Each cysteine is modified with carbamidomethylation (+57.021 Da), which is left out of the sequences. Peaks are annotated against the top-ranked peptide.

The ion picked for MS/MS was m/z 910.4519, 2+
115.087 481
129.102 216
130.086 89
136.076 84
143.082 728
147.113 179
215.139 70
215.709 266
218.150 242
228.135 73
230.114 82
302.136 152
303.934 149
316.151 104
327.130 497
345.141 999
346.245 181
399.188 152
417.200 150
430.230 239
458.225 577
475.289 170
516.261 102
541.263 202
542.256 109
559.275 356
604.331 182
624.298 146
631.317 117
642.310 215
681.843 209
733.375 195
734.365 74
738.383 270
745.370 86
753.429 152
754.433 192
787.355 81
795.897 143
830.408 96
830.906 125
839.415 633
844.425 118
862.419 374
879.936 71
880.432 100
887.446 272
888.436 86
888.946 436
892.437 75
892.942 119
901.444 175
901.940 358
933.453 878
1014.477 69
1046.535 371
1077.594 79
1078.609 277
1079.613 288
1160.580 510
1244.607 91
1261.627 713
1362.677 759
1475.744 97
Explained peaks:
a1 115.087
y1-H2O 129.102
y1-NH3 130.086
b1 143.082
y1 147.113
internal LT 215.139
y2 218.150
internal NL 228.135
b2 230.114
internal SDL 316.151
b3-H2O 327.130
b3 345.141
y3 346.245
internal SDLT 417.200
a4 430.230
b4 458.225
y4 475.289
b5-H2O 541.263
b5 559.275
y5 604.331
y11^2 631.317
b6-H2O 642.310
y12^2 681.843
y6 733.375
y13^2 738.383
y14^2 795.897
y15-H2O^2 830.408
y15-NH3^2 830.906
y15^2 839.415
y7 862.419
b8 887.446
parent-H2O^2 901.444
parent-NH3^2 901.940
y8 933.453
y9 1046.535
y10 1160.580
y11-NH3 1244.607
y11 1261.627
y12 1362.677
Putative peptide: (carb)-VSDLTTNLAEEEEKAK
Confidence: 0.90
Modifications: carbamylation on the N-terminus; Precursor mass error: +2.5 ppm; Explained intensity: 78%; Cleavages seen: 15 of 15; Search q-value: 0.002; Protein: Myosin-11 (Myh11, O08638); Position in protein: 1008-1023; Organism: Mus musculus

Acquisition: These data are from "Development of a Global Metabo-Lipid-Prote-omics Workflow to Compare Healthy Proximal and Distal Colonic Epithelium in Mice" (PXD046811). The sample originates from Mus musculus. Experimental condition: genotype: wild type; health: healthy. Protease for the digest: trypsin. For these measurements the instrument was Q Exactive HF-X and fragmentation was done by HCD.